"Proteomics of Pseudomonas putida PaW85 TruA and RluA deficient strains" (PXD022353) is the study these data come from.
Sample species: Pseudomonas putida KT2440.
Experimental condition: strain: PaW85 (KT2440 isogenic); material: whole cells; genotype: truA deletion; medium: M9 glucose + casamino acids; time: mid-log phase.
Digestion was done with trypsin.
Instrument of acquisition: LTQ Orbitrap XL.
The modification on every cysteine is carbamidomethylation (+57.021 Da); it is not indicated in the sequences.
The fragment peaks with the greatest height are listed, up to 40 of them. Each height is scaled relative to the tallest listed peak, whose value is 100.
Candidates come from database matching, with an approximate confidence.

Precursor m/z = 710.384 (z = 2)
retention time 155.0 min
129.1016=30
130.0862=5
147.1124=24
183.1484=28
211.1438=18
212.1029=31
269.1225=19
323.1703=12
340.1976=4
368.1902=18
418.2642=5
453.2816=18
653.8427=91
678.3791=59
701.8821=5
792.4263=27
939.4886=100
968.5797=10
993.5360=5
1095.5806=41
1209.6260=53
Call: LPNGVFNPYTGIK - 99%
Modified residues: none; Monoisotopic mass: 1418.7558 Da; Share of listed intensity explained: 91%; Bond coverage: 8 of 12; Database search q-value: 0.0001; Organism: Pseudomonas putida; Neutral mass: 1418.753 Da
Labelled peaks:
129.1016=30 (y1-H2O)
130.0862=5 (y1-NH3)
147.1124=24 (y1)
183.1484=28 (a2)
211.1438=18 (b2)
212.1029=31 (internal PN)
269.1225=19 (internal PNG)
323.1703=12 (unassigned)
340.1976=4 (unassigned)
368.1902=18 (internal PNGV)
418.2642=5 (y4)
453.2816=18 (unassigned)
653.8427=91 (y12²⁺)
678.3791=59 (y6)
701.8821=5 (unassigned)
792.4263=27 (y7)
939.4886=100 (y8)
968.5797=10 (unassigned)
993.5360=5 (unassigned)
1095.5806=41 (y10)
1209.6260=53 (y11)